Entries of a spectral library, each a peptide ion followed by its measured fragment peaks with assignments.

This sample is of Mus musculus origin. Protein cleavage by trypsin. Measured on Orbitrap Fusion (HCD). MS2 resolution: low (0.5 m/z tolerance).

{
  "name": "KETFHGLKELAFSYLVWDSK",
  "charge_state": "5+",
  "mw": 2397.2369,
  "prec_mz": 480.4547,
  "peak_list": [[120.22, 19, "Imm-F"], [129.12, 29, "y1-H2O"], [130.10, 17], [136.09, 100, "Imm-Y"], [147.14, 14, "y1"], [159.13, 22, "Imm-W"], [216.18, 9, "y2-H2O"], [219.15, 9], [234.20, 57, "y2"], [235.19, 12], [259.68, 27], [285.19, 9], [317.95, 7, "y5(2+)"], [331.28, 6], [345.28, 6], [349.23, 26, "y3"], [350.40, 7, "y3 isotope"], [392.92, 8], [458.51, 11], [474.36, 10], [487.94, 9], [518.32, 9, "y4-NH3"], [535.30, 69, "y4"], [536.37, 32, "y4 isotope"], [561.63, 8], [587.33, 14], [592.47, 9, "b10(2+)"], [627.69, 11], [634.40, 31, "y5"], [635.41, 15, "y5 isotope"], [643.46, 12, "b5"], [662.54, 14], [671.58, 15], [701.55, 11, "b12(2+)"], [735.78, 17], [736.55, 19], [744.78, 23, "b13(2+)"], [745.59, 30], [774.39, 8], [812.51, 7], [813.48, 9, "b7"], [817.67, 10, "b14-H2O(2+)"], [826.70, 18, "b14(2+)"], [827.53, 8], [846.54, 4], [941.54, 2, "b8"], [942.55, 1, "b8 isotope"], [965.50, 1], [1010.64, 1], [1028.51, 1], [1029.65, 1], [1052.52, 1], [1070.68, 1], [1071.54, 1], [1105.71, 1], [1122.65, 1], [1130.64, 1], [1157.56, 1], [1183.68, 2, "b10"], [1184.62, 2], [1254.70, 2, "b11"], [1255.74, 2], [1293.59, 1]]
}
P(correct): 99%